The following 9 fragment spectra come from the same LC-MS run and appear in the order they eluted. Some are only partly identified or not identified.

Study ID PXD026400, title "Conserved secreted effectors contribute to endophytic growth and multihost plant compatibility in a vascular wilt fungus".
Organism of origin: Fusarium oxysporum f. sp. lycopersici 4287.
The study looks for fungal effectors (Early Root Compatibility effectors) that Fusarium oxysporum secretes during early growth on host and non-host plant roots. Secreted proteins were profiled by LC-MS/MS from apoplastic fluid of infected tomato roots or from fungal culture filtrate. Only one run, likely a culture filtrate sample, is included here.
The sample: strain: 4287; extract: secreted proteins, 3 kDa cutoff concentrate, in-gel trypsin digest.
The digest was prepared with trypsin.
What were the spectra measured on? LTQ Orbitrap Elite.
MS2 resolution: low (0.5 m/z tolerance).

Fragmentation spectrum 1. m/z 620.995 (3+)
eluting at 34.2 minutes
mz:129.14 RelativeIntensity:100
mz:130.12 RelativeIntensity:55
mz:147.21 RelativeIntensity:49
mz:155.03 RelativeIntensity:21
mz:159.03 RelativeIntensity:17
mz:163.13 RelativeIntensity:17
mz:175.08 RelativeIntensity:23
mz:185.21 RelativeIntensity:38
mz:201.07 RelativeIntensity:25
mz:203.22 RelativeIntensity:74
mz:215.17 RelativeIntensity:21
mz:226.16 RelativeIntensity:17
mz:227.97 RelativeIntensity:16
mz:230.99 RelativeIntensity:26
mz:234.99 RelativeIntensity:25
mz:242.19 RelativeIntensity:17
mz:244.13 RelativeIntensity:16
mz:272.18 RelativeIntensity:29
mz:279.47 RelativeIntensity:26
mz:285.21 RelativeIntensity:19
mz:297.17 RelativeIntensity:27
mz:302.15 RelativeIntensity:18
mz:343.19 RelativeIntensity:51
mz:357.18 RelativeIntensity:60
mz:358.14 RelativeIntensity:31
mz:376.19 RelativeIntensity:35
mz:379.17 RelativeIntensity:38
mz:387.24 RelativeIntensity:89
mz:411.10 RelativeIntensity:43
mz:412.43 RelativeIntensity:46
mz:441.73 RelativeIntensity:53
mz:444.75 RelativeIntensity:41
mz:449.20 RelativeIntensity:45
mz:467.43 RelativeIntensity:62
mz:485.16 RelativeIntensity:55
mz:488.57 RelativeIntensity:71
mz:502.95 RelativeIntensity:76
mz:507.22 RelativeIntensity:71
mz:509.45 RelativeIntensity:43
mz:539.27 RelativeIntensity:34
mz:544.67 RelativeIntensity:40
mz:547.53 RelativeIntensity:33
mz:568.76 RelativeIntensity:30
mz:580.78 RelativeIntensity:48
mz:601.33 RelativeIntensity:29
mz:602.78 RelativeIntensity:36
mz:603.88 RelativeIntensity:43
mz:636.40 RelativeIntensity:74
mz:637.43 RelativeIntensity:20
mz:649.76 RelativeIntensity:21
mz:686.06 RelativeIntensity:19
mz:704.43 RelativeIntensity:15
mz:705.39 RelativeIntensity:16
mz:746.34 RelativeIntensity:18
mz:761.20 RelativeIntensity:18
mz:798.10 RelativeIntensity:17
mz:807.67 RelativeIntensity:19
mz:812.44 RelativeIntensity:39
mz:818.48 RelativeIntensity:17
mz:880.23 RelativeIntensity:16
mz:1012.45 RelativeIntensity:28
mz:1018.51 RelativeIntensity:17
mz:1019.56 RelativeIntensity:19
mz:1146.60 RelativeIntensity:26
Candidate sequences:
#1 TQNYVAPDELKDNILK (low)
Peak annotations: y1-18 at 129.14; b4 at 507.22; y1 at 147.21; y9^2 or y14^3 at 544.67; y14-18^2 at 807.67; a7 at 746.34; b9 at 1018.51; y2-18 at 242.19; y4^2 at 244.13

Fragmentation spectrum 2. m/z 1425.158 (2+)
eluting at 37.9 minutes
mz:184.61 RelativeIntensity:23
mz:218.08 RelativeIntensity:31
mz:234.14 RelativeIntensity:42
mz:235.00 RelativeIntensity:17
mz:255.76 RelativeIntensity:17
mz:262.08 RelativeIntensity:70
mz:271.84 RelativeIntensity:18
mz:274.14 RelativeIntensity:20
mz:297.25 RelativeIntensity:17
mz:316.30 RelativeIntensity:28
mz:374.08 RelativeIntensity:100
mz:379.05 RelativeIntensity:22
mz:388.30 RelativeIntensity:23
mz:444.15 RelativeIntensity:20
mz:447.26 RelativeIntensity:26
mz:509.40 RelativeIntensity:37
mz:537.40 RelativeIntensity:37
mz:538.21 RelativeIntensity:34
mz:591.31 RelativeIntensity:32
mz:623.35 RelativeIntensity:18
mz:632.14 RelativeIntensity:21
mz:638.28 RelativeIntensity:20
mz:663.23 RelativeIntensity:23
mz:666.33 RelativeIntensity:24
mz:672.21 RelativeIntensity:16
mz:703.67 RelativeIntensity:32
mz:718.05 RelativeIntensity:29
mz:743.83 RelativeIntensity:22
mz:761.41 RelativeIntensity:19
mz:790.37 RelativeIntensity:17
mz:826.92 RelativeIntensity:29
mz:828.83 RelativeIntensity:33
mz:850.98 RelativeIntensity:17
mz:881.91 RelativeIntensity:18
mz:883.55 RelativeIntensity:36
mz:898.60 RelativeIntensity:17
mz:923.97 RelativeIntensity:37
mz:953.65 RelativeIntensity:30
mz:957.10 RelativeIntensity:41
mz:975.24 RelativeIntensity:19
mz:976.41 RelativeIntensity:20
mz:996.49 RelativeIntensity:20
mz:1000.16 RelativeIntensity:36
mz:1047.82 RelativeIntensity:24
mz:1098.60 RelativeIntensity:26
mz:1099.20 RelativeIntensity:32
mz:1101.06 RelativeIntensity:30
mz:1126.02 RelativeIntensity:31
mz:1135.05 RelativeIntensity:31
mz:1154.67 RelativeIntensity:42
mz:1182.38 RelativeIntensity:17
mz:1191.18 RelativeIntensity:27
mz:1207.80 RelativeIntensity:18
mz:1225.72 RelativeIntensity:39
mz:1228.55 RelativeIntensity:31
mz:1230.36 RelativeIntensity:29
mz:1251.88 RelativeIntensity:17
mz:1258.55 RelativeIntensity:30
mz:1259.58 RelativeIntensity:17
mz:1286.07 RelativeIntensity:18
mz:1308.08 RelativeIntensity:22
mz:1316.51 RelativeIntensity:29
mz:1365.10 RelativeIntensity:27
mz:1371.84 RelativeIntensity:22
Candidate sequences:
#1 NFAGGSDSDGQGHGTHVAGTIGSTTYGVAK (high)
Modifications: none
Intensity explained: 34%
Peak annotations: y4 at 374.08; b2 at 262.08; a2 at 234.14; y12 at 1154.67; y13 at 1225.72; y5 at 537.40; y21^2 at 1000.16; y9 at 883.55; y2 at 218.08; y23^2 at 1101.06; b13 at 1230.36; b3-17 at 316.30; b5 at 447.26; b7-17 at 632.14; y10 at 996.49; y6 at 638.28

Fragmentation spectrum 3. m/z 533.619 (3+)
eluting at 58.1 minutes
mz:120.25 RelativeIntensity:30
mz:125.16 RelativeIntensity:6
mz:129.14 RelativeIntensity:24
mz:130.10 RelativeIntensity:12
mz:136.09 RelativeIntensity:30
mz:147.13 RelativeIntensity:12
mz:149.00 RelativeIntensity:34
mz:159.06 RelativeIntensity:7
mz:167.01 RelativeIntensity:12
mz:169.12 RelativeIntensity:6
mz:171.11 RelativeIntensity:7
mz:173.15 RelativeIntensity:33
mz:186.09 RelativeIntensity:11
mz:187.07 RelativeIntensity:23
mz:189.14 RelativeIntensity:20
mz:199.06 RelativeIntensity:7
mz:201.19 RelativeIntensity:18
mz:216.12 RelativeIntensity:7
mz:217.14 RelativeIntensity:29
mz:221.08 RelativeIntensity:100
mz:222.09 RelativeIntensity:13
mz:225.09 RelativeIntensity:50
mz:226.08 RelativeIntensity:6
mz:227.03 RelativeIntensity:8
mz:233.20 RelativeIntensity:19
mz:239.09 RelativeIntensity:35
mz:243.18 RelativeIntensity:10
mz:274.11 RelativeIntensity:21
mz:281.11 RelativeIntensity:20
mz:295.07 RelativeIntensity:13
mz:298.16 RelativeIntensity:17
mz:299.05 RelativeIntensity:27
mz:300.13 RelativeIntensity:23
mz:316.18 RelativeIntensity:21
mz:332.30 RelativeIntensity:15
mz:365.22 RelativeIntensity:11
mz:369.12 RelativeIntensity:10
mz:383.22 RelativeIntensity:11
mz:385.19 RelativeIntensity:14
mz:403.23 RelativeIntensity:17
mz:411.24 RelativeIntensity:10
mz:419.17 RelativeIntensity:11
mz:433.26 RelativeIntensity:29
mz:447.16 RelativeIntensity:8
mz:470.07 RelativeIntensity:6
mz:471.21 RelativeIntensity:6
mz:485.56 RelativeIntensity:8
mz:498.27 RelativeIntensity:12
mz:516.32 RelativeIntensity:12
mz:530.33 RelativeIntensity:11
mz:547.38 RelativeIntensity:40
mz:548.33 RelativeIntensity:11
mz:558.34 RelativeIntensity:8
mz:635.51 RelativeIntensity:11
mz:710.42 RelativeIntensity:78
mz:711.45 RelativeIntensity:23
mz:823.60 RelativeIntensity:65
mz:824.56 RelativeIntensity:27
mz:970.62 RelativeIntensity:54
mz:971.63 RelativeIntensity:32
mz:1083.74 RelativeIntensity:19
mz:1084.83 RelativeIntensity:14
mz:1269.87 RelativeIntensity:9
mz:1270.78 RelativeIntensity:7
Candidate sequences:
#1 LSEGELFLYNTGKK (very high)
Modifications: none
Intensity explained: 50%
Peak annotations: y6 at 710.42; y7 at 823.60; y8 at 970.62; y5 at 547.38; a2 at 173.15; y8 M+1 at 971.63; immonium F at 120.25; immonium Y at 136.09; y4^2 at 217.14; y4 at 433.26; y7 M+1 at 824.56; y1-18 at 129.14; y6 M+1 at 711.45; y9 at 1083.74; b2 at 201.19; y3 at 332.30; y9 M+1 at 1084.83; b5-18 at 498.27; b5 at 516.32; y1 at 147.13; y5 M+1 at 548.33; y11^2 at 635.51; y5-17 at 530.33; y11 at 1269.87; y11 M+1 at 1270.78

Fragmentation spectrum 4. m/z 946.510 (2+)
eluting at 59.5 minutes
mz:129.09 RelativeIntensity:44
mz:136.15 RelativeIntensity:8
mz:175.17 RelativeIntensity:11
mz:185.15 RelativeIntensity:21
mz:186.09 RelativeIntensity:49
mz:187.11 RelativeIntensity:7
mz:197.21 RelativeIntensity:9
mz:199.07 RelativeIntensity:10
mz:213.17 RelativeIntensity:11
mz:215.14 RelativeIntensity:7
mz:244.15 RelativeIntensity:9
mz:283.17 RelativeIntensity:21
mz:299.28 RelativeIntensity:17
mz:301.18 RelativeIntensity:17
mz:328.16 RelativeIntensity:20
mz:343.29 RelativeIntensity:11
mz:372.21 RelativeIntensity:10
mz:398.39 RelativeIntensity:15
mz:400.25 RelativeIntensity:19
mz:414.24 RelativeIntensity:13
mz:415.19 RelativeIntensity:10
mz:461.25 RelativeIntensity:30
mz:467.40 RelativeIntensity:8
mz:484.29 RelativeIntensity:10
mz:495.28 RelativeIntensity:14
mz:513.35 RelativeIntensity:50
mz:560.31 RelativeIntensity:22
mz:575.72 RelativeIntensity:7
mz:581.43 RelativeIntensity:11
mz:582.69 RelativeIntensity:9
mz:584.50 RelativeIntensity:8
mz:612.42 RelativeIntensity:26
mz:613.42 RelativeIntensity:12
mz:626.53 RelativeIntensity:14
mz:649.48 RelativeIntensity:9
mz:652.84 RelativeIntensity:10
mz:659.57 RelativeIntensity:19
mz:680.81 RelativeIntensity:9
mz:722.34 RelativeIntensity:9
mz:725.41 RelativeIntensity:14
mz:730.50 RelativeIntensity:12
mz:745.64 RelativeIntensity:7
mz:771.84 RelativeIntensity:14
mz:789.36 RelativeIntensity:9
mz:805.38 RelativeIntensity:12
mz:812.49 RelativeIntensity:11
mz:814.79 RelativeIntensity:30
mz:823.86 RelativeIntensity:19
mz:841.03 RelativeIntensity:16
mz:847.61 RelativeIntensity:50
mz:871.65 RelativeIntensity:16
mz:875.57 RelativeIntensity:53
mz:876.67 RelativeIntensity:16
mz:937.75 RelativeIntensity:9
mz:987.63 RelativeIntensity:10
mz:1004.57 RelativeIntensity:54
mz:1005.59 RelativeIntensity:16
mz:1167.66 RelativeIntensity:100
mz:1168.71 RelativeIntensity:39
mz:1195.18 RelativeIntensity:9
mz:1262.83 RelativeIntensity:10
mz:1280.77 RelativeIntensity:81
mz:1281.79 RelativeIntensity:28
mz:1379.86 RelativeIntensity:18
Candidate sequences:
#1 VLGKDVLYESEVVSAQR (very high)
Modifications: none
Intensity explained: 54%
Peak annotations: y10 at 1167.66; y11 at 1280.77; y9 at 1004.57; y8 at 875.57; b5 at 513.35; y10 M+1 at 1168.71; y4 at 461.25; y11 M+1 at 1281.79; b6 at 612.42; y5 at 560.31; a2 at 185.15; y6 at 659.57; y12 at 1379.86; b8-17 at 871.65; y8 M+1 at 876.67; y9 M+1 at 1005.59; b4 at 398.39; b5-18 at 495.28; b7 at 725.41; b6 M+1 at 613.42; y1 at 175.17; b2 at 213.17; precursor-18^2 at 937.75; immonium Y at 136.15

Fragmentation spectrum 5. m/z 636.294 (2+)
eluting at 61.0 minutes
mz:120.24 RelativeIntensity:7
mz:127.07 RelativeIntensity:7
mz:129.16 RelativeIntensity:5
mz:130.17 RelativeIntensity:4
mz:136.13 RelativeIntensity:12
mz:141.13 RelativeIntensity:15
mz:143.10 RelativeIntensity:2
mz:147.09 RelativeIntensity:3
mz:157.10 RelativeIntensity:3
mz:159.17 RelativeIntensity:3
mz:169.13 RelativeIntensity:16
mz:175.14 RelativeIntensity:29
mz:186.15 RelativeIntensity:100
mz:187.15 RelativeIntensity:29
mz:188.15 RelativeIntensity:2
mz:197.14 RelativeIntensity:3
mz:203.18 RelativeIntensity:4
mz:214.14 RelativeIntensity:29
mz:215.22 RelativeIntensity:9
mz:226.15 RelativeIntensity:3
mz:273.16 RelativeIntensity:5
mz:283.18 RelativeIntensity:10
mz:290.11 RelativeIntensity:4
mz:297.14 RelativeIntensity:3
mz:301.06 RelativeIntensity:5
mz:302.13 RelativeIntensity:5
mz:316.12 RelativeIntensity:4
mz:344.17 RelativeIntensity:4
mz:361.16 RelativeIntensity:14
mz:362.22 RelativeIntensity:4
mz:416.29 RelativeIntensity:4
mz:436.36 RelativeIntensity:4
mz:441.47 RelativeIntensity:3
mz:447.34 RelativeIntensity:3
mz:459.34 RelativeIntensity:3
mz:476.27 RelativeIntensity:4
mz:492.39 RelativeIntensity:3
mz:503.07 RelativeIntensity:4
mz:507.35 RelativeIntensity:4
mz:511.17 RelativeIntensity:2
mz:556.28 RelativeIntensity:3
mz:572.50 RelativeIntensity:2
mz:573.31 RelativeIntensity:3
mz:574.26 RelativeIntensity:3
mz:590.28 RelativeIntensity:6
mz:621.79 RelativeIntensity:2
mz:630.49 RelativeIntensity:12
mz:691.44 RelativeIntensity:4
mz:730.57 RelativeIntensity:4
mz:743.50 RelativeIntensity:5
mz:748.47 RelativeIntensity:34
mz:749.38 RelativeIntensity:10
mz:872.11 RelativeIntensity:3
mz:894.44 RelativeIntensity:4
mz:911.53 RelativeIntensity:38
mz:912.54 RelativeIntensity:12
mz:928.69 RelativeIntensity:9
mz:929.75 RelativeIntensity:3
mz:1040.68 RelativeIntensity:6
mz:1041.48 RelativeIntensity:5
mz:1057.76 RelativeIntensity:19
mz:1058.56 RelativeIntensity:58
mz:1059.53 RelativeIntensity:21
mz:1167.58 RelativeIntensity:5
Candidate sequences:
#1 NVFYGTNWDR (very high)
Modifications: none
Intensity explained: 64%
Peak annotations: a2 at 186.15; y8 at 1058.56; y7 at 911.53; y6 at 748.47; b2 at 214.14; y1 at 175.14; y8 M+1 at 1059.53; b3 at 361.16; y7 M+1 at 912.54; immonium Y at 136.13; y6 M+1 at 749.38; immonium F at 120.24; y4 at 590.28; y2-17 at 273.16; y3 at 476.27; y5 at 691.44; b4-17 at 507.35; y2 at 290.11; b3-17 at 344.17; y7-17 at 894.44; b3 M+1 at 362.22; y4-17 at 573.31; y3-17 at 459.34; immonium W at 159.17; y1-18 at 157.10; b2-17 at 197.14

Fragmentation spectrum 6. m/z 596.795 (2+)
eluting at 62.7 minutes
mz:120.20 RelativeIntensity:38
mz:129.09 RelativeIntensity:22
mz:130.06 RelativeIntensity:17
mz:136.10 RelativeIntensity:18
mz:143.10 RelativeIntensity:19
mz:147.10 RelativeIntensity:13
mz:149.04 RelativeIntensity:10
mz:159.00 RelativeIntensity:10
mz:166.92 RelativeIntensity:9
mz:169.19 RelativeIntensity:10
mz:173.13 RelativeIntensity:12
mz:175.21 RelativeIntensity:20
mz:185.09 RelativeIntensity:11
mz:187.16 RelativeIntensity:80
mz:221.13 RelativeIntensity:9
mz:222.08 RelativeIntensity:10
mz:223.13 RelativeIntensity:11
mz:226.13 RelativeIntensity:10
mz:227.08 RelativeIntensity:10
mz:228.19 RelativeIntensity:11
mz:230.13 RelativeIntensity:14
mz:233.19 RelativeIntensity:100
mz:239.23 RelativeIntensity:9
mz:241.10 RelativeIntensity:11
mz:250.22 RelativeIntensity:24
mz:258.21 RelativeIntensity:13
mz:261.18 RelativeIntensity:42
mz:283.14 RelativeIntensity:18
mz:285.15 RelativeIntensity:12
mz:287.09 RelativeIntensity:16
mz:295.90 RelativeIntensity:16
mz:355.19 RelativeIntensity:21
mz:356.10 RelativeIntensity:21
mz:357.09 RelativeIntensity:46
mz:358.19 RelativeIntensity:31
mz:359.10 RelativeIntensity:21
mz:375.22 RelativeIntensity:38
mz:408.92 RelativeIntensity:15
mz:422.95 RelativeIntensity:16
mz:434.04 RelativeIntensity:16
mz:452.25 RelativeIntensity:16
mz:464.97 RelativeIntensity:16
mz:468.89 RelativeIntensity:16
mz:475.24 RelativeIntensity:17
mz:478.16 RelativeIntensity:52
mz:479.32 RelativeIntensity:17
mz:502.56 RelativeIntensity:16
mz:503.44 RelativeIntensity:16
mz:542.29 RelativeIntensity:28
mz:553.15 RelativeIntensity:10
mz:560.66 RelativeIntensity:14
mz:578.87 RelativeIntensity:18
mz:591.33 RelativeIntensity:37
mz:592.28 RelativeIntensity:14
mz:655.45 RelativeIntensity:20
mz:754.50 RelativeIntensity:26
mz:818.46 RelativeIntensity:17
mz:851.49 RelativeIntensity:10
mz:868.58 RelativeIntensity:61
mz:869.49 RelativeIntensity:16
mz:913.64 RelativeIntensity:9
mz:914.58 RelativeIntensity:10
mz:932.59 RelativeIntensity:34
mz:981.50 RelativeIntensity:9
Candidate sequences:
#1 FLNYIGYM(+15.99)R (moderate)
Peak annotations: a2 at 233.19; b2 at 261.18; b3 at 375.22; y7 at 932.59; y4 at 542.29; y1 at 175.21; y5 at 655.45; immonium Y at 136.10; y6 at 818.46

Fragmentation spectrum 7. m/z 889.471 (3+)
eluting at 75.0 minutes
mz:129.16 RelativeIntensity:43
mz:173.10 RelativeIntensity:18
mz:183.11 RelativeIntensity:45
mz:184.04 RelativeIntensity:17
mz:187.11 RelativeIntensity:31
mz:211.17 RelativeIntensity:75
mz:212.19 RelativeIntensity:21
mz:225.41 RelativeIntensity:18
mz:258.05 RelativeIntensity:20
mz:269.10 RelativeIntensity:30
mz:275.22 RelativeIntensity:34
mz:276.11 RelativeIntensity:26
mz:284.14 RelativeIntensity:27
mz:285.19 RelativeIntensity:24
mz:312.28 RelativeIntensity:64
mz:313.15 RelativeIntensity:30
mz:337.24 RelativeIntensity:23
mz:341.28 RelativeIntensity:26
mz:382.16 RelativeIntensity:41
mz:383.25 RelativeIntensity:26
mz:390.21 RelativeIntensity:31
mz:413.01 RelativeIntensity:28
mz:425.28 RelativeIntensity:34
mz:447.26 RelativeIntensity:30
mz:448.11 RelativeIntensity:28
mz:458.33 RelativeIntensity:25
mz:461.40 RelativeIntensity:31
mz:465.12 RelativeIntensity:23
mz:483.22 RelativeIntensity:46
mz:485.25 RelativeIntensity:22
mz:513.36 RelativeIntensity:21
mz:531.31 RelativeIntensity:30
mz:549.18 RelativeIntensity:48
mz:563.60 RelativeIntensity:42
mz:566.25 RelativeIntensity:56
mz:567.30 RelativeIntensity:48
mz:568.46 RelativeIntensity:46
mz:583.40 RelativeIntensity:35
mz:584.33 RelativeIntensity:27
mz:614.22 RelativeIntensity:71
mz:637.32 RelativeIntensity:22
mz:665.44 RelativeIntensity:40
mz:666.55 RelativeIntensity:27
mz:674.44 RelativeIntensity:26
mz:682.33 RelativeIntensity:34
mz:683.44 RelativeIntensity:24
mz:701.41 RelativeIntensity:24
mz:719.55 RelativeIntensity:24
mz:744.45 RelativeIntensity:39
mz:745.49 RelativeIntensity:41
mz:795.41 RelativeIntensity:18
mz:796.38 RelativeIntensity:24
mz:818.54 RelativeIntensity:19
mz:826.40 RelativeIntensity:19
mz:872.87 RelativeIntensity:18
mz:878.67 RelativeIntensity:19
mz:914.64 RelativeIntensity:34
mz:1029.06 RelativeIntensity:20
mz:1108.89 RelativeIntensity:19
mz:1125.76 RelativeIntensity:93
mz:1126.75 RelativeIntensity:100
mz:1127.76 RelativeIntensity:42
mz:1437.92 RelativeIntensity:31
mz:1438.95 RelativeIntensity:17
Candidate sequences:
#1 QNGEATVISDGGTPLTPNGIALVADKK (high)
Modifications: none
Intensity explained: 23%
Peak annotations: y11 at 1125.76; y1-18 at 129.16; y11^2 at 563.60; y7 at 744.45; y2 at 275.22; y9 at 914.64; b7-18 at 682.33; y3 at 390.21; y4 at 461.40; b8-17 at 796.38; y6^2 at 337.24; y15^3 at 513.36; y17^2 at 826.40; b8-18 at 795.41

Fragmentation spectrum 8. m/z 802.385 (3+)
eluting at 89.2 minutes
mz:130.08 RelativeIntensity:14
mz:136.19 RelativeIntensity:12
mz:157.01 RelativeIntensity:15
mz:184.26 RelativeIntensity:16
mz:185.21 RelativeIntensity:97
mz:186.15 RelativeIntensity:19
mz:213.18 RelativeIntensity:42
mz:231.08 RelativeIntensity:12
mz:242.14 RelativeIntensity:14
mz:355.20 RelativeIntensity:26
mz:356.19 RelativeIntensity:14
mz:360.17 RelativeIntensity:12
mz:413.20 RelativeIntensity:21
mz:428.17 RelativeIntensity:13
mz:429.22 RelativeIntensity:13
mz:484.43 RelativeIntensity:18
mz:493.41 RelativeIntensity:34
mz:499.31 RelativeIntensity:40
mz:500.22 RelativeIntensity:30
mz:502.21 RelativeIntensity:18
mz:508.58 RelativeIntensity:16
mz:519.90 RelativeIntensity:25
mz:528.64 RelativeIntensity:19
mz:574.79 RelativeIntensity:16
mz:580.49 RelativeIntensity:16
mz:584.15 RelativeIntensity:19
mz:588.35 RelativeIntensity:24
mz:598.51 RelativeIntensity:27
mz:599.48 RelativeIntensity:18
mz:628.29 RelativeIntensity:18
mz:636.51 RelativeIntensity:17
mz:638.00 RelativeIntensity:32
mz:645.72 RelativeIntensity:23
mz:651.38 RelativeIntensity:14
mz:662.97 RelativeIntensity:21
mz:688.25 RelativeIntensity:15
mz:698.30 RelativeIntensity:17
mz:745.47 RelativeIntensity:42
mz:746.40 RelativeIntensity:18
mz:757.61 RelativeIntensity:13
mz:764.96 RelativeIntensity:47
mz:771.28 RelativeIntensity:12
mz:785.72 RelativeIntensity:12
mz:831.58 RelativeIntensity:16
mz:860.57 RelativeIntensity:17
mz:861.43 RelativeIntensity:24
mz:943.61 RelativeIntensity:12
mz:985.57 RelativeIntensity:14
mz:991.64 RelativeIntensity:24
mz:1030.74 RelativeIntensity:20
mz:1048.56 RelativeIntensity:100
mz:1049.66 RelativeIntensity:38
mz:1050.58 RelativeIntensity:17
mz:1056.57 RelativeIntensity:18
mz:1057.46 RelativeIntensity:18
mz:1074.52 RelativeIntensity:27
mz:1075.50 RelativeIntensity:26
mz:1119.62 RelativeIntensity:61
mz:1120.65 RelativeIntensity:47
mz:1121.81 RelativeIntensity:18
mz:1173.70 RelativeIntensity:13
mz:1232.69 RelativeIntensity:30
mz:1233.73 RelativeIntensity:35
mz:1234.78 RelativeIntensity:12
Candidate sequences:
#1 VLGDDGSGTNSAVIAGMDFVSGHAK (very high)
Modifications: none
Intensity explained: 46%
Peak annotations: y10 at 1048.56; a2 at 185.21; y11 at 1119.62; y11 M+1 at 1120.65; b2 at 213.18; y7 at 745.47; y5 at 499.31; y10 M+1 at 1049.66; y12 at 1232.69; y6 at 598.51; b12 at 1074.52; y3 at 355.20; y18^3 at 588.35; y9 at 991.64; b12-18 at 1056.57; y7 M+1 at 746.40; y8 at 860.57; b11-18 at 985.57; b13 at 1173.70

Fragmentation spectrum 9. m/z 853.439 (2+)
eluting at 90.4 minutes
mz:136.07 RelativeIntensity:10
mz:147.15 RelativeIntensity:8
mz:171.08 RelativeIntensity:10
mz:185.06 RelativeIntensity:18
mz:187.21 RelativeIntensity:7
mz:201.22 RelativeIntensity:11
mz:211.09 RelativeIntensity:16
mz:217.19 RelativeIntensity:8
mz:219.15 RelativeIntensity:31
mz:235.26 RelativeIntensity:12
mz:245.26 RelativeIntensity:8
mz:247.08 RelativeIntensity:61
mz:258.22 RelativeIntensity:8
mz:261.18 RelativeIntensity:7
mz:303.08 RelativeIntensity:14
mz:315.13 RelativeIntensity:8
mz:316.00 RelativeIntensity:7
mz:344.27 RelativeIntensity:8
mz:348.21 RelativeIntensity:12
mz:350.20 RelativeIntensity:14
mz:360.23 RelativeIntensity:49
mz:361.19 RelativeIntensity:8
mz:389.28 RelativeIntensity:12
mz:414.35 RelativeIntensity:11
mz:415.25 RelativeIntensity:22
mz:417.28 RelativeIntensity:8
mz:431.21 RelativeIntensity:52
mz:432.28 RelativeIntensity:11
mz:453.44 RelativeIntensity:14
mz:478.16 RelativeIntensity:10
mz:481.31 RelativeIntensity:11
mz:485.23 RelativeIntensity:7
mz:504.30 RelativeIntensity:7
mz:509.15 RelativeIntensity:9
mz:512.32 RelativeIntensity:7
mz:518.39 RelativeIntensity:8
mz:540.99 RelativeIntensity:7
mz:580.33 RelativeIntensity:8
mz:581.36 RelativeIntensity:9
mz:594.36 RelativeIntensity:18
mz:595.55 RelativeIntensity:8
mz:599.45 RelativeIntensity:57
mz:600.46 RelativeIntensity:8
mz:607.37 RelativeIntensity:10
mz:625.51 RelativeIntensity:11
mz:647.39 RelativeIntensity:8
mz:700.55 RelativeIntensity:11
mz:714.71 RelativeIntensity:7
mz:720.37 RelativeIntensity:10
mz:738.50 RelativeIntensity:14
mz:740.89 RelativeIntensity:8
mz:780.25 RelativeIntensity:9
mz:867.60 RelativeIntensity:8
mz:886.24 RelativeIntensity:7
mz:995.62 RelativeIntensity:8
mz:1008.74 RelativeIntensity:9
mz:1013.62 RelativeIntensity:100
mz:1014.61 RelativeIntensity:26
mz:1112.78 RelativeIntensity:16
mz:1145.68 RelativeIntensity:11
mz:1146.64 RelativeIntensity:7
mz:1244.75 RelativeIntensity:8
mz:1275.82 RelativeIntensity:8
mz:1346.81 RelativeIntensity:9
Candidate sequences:
#1 DMIAYVPSETPLIEK (very high)
Modifications: none
Intensity explained: 58%
Peak annotations: y9 at 1013.62; b2 at 247.08; y5 at 599.45; b4 at 431.21; b3 at 360.23; a2 at 219.15; y9 M+1 at 1014.61; y7^2 at 415.25; b5 at 594.36; y10 at 1112.78; y3 at 389.28; y6 at 700.55; b4 M+1 at 432.28; immonium Y at 136.07; y12 at 1346.81; y5-18 at 581.36; y2-18 at 258.22; b3 M+1 at 361.19; y1 at 147.15; y11 at 1275.82; y5 M+1 at 600.46; y9-18 at 995.62; b5 M+1 at 595.55